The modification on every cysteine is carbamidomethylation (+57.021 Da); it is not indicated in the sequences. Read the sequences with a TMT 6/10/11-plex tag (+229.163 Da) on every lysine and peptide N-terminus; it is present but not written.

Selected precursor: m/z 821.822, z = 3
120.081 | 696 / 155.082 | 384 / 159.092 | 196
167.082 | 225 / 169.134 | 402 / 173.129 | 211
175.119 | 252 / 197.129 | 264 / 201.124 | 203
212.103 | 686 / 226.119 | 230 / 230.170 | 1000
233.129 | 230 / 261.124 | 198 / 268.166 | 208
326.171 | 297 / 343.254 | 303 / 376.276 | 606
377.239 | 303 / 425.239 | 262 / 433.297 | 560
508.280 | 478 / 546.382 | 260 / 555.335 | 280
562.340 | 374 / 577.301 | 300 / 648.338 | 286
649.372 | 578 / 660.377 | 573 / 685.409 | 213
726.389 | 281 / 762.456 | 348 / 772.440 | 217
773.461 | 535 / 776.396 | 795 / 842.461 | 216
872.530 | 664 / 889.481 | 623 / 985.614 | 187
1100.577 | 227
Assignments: {"376.276": "y1 +K", "433.297": "y2 +G", "546.382": "y3 +I", "660.377": "b4", "773.461": "b5 +I", "872.530": "b6 +V", "985.614": "b7 +L", "120.081": "imm. F", "230.170": "whole tag"}
Top candidate: TITDIVLNGTAFVTLEIGK [probable, 90%]
Chemical formula: C107[13C]8H193N23[15N]2O33
Monoisotopic mass: 2462.4402 Da
Share of listed intensity explained: 34%
Cleavages seen: 7 of 18
Neutral mass: 2462.444 Da
Order not shown by the fragments: T1-D4, N8-E16

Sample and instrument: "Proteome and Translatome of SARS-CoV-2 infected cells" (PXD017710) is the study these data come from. Sample species: Homo sapiens. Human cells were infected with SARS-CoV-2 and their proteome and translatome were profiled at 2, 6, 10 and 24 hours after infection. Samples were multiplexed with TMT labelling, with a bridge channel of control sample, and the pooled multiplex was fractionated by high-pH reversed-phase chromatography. Sample details: run type: fraction series; material: cells; fraction: 7. The proteins had been digested by trypsin. MS instrument: Q Exactive HF | fragmentation: HCD.